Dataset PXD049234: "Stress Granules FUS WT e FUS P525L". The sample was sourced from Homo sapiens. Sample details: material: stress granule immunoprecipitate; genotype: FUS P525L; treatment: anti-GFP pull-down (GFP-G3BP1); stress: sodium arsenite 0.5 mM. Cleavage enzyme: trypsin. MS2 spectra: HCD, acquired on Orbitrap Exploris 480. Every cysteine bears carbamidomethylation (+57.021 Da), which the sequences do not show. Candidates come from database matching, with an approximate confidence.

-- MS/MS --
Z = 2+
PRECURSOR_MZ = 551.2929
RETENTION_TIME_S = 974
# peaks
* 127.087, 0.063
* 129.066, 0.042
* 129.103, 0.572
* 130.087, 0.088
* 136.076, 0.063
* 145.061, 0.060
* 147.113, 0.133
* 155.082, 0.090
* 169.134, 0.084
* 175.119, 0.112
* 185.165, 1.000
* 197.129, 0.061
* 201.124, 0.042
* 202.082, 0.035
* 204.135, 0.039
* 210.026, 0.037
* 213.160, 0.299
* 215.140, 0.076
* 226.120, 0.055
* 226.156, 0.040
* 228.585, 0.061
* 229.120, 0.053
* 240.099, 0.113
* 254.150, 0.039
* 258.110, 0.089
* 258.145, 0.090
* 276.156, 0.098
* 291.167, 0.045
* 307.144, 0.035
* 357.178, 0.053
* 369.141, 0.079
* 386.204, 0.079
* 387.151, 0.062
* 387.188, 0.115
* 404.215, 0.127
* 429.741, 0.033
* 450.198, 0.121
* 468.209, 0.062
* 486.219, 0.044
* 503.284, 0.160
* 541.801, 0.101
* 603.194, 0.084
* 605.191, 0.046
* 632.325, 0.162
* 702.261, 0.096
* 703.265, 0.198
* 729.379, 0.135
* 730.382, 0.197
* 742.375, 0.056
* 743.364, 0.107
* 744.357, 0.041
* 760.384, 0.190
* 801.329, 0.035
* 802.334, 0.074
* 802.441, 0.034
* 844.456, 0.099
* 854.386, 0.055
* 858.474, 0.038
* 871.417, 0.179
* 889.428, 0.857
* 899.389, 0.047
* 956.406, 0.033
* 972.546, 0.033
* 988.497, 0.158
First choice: LVEQEVQEK
Confidence: 0.99
Mods: none; Chemical formula: C47H80N12O18; Calculated mass: 1100.5714 Da; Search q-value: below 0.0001; Protein: Centrosome-associated protein CEP250 (CEP250, Q9BV73); Protein's organism: Homo sapiens; Order taken from the database: none
Marked peaks:
* 147.11 = y(1)
* 276.16 = y(2)
* 404.22 = y(3)
* 503.28 = y(4)
* 632.33 = y(5)
* 760.38 = y(6)
* 889.43 = y(7)
* 988.50 = y(8)
* 213.16 = b(2)
* 129.10 = y(1)-18
* 130.09 = y(1)-17
* 258.15 = y(2)-18
* 386.20 = y(3)-18
* 387.19 = y(3)-17
* 742.38 = y(6)-18
* 743.36 = y(6)-17
* 871.42 = y(7)-18
* 185.17 = a(2)
* 201.12 = VE-28 internal
* 229.12 = VE internal
* 240.10 = EQ-18 internal
* 258.11 = EQ internal
* 357.18 = VEQ internal
* 369.14 = EQE-18 internal
* 387.15 = EQE internal
* 486.22 = VEQE internal